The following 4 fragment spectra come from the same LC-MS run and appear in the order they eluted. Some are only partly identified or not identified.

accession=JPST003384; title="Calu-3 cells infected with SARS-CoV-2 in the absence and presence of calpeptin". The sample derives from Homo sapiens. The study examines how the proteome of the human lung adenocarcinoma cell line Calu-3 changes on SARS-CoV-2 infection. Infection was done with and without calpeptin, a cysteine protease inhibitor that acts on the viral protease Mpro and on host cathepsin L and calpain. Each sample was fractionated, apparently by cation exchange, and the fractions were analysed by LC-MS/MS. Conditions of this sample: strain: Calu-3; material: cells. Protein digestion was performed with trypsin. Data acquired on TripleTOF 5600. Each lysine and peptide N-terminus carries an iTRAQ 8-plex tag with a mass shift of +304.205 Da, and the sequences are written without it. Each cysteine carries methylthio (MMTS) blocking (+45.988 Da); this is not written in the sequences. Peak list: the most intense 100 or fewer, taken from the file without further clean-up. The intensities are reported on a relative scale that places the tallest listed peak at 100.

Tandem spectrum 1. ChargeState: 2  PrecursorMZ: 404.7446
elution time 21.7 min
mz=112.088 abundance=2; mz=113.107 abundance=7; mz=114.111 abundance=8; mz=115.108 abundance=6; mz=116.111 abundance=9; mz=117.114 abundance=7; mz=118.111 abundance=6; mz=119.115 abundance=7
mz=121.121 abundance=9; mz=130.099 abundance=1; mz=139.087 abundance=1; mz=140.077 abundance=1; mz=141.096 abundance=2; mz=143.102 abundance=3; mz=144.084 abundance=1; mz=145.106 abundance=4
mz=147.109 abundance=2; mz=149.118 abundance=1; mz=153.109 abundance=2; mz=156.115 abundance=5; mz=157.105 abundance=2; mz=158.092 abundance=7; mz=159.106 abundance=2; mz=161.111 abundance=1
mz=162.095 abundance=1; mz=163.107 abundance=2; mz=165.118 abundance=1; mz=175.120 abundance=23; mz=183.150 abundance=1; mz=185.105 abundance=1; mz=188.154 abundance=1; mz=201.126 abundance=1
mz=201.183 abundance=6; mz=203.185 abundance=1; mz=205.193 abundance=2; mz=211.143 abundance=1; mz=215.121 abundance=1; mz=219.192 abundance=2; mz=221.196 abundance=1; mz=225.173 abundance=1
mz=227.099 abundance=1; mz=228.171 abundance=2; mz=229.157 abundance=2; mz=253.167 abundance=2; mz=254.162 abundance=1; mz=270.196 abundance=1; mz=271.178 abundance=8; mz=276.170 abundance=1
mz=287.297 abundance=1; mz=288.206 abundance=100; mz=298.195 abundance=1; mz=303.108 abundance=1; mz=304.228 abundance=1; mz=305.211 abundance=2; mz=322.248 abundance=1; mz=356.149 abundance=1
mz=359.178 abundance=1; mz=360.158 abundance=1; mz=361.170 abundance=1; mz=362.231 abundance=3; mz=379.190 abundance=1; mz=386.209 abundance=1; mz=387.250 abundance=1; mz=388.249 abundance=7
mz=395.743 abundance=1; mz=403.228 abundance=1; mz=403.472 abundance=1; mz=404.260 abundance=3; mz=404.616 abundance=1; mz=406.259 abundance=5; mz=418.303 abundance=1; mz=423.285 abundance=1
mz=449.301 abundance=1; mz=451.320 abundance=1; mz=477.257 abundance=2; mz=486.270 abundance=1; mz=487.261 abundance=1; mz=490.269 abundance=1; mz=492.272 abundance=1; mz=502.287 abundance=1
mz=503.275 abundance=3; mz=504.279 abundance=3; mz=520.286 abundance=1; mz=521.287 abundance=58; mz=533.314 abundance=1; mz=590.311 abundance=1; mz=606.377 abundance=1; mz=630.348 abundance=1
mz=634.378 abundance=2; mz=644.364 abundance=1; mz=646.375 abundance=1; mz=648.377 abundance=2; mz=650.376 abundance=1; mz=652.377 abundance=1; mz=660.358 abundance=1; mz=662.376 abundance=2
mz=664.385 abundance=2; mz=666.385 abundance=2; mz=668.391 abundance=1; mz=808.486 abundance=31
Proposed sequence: no reliable match

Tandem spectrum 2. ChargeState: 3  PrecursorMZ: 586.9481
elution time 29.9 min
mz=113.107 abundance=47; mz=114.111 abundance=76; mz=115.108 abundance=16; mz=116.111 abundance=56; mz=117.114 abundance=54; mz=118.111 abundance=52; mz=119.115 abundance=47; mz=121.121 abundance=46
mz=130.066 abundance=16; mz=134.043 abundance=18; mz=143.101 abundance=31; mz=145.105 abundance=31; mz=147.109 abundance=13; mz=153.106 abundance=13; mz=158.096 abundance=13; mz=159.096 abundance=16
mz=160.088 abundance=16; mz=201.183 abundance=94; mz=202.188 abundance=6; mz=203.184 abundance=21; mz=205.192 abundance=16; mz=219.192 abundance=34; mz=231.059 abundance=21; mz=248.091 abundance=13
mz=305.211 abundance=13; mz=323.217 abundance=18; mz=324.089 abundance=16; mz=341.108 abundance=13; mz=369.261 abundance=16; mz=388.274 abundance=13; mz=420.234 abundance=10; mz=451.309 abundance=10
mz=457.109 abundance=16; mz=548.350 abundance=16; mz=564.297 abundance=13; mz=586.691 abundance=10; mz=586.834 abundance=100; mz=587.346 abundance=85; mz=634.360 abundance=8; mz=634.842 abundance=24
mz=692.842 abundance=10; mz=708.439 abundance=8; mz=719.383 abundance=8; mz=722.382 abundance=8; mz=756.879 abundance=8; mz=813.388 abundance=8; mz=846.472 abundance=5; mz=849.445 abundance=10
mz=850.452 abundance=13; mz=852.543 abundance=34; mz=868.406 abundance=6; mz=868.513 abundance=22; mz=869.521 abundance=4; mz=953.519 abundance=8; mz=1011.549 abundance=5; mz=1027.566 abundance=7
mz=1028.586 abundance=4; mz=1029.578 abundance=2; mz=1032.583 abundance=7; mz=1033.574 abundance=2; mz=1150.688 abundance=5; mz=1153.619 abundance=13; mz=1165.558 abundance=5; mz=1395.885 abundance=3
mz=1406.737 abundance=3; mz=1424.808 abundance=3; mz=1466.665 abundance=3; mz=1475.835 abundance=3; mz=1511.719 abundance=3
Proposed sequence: KDWDDDQND
Probability: 55%
Peak assignments: 114.111 [tag reporter], 116.111 [tag reporter], 117.114 [tag reporter], 118.111 [tag reporter], 113.107 [tag reporter], 119.115 [tag reporter], 121.121 [tag reporter], 852.543 [b2], 634.842 [b5++], 231.059 [y2-NH3], 134.043 [y1], 115.108 [tag reporter], 369.261 [b1++], 248.091 [y2], 305.211 [cleaved tag], 813.388 [b8++]

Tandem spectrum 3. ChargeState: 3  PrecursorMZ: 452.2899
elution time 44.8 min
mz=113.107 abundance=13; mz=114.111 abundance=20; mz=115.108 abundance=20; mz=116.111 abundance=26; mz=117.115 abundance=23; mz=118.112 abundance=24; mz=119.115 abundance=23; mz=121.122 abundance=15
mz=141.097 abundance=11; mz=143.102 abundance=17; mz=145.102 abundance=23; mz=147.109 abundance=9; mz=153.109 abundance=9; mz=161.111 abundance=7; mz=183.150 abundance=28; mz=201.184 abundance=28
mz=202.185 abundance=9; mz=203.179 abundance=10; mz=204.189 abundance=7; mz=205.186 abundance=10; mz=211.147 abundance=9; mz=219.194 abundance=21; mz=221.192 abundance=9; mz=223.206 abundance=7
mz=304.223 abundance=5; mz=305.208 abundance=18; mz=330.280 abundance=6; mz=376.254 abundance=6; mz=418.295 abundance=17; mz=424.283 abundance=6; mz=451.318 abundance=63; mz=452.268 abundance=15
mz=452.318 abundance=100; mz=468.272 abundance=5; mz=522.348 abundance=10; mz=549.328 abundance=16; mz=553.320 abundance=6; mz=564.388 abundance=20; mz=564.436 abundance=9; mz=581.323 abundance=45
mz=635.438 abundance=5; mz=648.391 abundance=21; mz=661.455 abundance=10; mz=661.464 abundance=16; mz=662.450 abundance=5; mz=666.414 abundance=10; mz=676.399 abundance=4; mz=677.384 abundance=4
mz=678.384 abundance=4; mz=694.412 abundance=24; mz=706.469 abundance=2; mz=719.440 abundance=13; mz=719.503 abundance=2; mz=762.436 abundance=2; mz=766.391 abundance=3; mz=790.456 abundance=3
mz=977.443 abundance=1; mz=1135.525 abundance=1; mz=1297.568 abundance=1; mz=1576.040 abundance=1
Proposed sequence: none found

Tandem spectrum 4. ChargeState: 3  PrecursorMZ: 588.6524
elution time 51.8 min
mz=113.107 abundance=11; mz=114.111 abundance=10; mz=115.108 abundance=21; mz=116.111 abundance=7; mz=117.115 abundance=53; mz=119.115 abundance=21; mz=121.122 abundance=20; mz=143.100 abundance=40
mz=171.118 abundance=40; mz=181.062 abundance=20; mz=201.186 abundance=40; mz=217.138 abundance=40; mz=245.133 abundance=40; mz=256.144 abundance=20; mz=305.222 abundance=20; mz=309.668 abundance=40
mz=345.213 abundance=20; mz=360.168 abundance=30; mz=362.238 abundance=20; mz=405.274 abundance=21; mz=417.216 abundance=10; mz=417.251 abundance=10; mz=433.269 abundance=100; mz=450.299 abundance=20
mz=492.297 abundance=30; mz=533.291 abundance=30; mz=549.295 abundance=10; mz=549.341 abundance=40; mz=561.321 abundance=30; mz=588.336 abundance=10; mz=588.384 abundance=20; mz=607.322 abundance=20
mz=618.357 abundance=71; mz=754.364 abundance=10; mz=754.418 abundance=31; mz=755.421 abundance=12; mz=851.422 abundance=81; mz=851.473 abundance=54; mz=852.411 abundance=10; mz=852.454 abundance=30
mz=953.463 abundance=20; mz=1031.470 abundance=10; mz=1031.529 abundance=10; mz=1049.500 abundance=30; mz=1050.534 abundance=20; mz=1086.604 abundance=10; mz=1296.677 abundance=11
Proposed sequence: QQGPPTPFDFLGR
Probability: 65%
Peak assignments: 433.269 [b1], 618.357 [b3], 117.115 [tag reporter], 492.297 [y4], 561.321 [b2], 119.115 [tag reporter], 405.274 [a1], 115.108 [tag reporter], 607.322 [y5], 121.122 [tag reporter], 113.107 [tag reporter], 417.216 [y7-H2O++], 1031.529 [y9-H2O], 114.111 [tag reporter], 116.111 [tag reporter]